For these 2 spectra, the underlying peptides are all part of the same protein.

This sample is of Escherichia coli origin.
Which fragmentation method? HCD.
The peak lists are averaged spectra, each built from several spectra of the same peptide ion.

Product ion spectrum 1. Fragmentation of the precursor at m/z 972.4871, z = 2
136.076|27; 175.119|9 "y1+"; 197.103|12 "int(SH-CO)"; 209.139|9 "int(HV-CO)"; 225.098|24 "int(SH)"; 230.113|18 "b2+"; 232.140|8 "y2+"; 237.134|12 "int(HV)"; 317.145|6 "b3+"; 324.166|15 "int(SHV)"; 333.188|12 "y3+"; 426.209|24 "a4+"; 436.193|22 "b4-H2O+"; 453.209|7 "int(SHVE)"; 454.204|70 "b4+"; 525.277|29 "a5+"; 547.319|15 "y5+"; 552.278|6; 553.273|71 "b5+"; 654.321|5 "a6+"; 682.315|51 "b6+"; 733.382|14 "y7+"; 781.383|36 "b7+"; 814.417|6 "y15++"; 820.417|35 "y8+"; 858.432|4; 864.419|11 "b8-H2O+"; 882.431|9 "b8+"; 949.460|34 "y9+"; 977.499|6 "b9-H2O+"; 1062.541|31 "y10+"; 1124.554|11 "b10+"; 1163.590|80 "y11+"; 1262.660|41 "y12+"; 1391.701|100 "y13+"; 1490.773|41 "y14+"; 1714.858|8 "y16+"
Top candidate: TQSHVEVTLESGETLTGR [firm, 99%]

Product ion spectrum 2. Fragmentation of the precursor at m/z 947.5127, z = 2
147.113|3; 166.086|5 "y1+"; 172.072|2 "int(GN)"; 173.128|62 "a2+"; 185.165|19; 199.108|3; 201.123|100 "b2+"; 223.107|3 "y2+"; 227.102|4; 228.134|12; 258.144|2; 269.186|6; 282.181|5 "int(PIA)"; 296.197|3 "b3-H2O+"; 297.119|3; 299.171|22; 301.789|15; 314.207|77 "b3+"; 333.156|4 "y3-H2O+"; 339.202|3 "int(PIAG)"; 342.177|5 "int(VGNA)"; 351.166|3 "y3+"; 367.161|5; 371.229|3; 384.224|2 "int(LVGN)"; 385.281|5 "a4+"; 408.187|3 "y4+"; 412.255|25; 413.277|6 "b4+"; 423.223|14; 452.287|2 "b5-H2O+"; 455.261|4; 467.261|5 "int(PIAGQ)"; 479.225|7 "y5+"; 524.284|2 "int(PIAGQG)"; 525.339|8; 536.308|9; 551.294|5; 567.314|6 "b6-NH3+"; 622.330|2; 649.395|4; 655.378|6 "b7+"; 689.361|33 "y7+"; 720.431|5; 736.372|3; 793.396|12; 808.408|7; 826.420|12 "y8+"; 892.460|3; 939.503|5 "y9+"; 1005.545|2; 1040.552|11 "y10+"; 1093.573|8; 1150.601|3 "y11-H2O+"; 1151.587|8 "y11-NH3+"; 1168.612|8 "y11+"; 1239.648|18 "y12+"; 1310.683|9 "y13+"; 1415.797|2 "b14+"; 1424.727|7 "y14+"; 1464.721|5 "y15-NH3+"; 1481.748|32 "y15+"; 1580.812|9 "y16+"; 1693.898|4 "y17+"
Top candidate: TVLVGNAAQTLHPIAGQGF [firm, 99%]

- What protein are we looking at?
  2-octaprenyl-6-methoxyphenol hydroxylase (ubiH, P25534).

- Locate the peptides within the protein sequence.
  TQSHVEVTLESGETLTGR (139-156), TVLVGNAAQTLHPIAGQGF (281-299).

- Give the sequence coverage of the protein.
  The peptides cover 37 of the 392 residues, i.e. 9%.